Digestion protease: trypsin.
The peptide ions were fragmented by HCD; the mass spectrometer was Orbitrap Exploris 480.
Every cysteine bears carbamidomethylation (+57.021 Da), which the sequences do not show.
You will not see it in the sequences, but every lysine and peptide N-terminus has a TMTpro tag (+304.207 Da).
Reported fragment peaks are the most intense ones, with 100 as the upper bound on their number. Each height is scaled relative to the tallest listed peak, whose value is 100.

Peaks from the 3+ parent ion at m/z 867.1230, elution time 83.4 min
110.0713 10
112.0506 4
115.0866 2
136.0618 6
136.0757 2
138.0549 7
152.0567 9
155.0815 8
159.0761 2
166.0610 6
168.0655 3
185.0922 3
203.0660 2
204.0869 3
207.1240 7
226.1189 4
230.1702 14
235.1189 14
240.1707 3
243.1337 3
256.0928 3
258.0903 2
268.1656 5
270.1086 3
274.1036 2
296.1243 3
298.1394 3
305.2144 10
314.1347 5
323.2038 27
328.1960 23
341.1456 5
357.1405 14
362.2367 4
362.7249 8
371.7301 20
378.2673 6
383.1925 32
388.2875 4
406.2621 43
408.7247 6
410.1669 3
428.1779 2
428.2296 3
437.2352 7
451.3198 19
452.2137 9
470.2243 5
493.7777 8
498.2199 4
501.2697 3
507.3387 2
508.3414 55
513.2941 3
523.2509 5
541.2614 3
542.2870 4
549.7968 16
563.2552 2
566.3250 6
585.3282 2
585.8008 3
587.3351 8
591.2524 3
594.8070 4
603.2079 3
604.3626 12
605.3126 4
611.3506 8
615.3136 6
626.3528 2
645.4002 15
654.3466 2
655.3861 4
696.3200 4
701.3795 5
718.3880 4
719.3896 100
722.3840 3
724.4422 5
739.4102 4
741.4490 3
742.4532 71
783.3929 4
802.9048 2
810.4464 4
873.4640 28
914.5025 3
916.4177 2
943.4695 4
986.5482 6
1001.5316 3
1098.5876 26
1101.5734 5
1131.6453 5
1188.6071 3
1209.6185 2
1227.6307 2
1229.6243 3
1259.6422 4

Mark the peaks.
- y(1), 451.3198
- y(2), 508.3414
- y(3), 645.4002
- y(3)++, 323.2038
- y(4), 742.4532
- y(4)++, 371.7301
- y(6), 914.5025
- y(7), 1001.5316
- y(7)++, 501.2697
- y(8), 1098.5876
- y(8)++, 549.7968
- y(9), 1227.6307
- b(1), 406.2621
- b(3), 604.3626
- b(4), 719.3896
- b(6), 873.4640
- b(7), 986.5482
- b(8), 1101.5734
- b(9), 1188.6071
- b(10), 1259.6422
- y(4)-H2O, 724.4422
- y(9)-H2O, 1209.6185
- y(9)-H2O++, 605.3126
- b(4)-H2O, 701.3795
- a(1), 378.2673
- int(PG), 155.0815
- int(SA), 159.0761
- int(PS), 185.0922
- int(DS), 203.0660
- int(PH-CO), 207.1240
- int(PH), 235.1189
- int(LE), 243.1337
- int(DSA-H2O), 256.0928
- int(PGL), 268.1656
- int(DPG), 270.1086
- int(DSA), 274.1036
- int(PTD-H2O), 296.1243
- int(PTD), 314.1347
- int(PSGD), 357.1405
- int(DPGL), 383.1925
- int(PGLDS), 470.2243
- int(PGLDSA), 541.2614
- int(PSGDPH), 591.2524
- immonium H, 110.0713
- intact tag, 305.2144

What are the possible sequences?
TPTDPGLDSALEPSGDPHGK - 0.99

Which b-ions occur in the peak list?
b1, b3, b4, b6, b7, b8, b9 and b10.